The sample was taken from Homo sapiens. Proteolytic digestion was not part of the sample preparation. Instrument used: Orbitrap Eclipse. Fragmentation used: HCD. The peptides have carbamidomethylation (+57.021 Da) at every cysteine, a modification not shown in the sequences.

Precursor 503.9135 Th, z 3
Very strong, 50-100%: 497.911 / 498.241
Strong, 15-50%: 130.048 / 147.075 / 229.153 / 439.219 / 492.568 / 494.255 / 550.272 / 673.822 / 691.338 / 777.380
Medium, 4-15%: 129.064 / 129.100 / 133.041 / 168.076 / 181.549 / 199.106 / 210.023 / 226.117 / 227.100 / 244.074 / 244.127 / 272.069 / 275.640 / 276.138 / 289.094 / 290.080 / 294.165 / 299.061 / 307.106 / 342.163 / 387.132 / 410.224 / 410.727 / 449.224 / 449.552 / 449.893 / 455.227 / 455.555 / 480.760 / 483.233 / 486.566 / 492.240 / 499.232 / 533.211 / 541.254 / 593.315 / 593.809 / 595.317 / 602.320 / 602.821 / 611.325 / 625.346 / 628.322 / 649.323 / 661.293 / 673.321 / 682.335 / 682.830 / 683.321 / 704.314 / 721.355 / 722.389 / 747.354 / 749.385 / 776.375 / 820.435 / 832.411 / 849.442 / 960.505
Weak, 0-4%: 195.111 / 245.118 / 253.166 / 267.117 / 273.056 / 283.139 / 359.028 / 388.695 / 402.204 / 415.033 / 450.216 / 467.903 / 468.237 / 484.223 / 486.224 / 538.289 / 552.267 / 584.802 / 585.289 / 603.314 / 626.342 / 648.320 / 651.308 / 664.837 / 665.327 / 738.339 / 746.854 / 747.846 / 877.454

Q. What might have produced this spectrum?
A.
1. QCLRYKKPECQ (0.99)

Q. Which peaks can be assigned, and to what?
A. y1 (147.075), y2 (307.106), y4 (533.211), y5 (661.293), y9^2 (611.325), y10^2 (691.338), b2 (289.094), b5 (721.355), b6 (849.442), b9^2 (602.320), b10^2 (682.335), y1-NH3 (130.048), y2-NH3 (290.080), y9-NH3^2 (602.821), y10-NH3^2 (682.830), b2-NH3 (272.069), b4-NH3 (541.254), b5-NH3 (704.314), b6-NH3 (832.411), b7-NH3 (960.505), b7-NH3^2 (480.760), b9-H2O^2 (593.315), b9-NH3^2 (593.809), b10-H2O^2 (673.321), b10-NH3^2 (673.822), prec-H2O^3 (497.911), prec-NH3^3 (498.241), internal-PEC (387.132)